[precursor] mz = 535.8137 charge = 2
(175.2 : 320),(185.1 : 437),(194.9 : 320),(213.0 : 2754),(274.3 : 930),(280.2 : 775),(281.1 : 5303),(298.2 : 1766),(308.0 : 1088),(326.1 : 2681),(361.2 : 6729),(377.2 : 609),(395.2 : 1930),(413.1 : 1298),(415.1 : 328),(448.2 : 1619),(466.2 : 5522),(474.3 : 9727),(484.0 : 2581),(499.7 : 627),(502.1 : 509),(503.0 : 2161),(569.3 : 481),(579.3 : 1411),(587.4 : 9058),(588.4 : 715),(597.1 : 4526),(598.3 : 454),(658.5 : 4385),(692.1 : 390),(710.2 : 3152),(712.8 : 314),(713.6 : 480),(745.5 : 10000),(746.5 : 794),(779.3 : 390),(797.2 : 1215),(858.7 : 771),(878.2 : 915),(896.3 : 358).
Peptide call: (+26)-EGLSAIISVR - 85%
Modified residues: an acetaldehyde adduct on the N-terminus
Monoisotopic mass: 1069.6132 Da
Protein: DNA topoisomerase 4 subunit B (parE, Q59192)
Taxon: Bacillus subtilis
Residues the ladder does not order: E1-G2
Ions assigned:
(175.2 : 320) y1,(185.1 : 437) a2,(194.9 : 320) b2-H2O,(213.0 : 2754) b2,(274.3 : 930) y2,(280.2 : 775) ?,(281.1 : 5303) ?,(298.2 : 1766) a3,(308.0 : 1088) b3-H2O,(326.1 : 2681) b3,(361.2 : 6729) y3,(377.2 : 609) ?,(395.2 : 1930) b4-H2O,(413.1 : 1298) b4,(415.1 : 328) ?,(448.2 : 1619) ?,(466.2 : 5522) b5-H2O,(474.3 : 9727) y4,(484.0 : 2581) b5,(499.7 : 627) ?,(502.1 : 509) ?,(503.0 : 2161) ?,(569.3 : 481) ?,(579.3 : 1411) b6-H2O,(587.4 : 9058) y5,(588.4 : 715) y5 13C,(597.1 : 4526) b6,(598.3 : 454) b6 13C,(658.5 : 4385) y6,(692.1 : 390) ?,(710.2 : 3152) b7,(712.8 : 314) ?,(713.6 : 480) ?,(745.5 : 10000) y7,(746.5 : 794) y7 13C,(779.3 : 390) b8-H2O,(797.2 : 1215) b8,(858.7 : 771) y8,(878.2 : 915) ?,(896.3 : 358) ?.

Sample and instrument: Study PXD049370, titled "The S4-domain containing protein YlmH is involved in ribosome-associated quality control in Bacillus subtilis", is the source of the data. The analysed material came from Bacillus subtilis subsp. subtilis str. 168. Experimental condition: strain: 168; material: cells; medium: LB; extract: anti-FLAG affinity pull-down, in-gel tryptic digest. Digested with trypsin. The instrument used was Q Exactive Plus. MS2 resolution: low (0.5 m/z tolerance).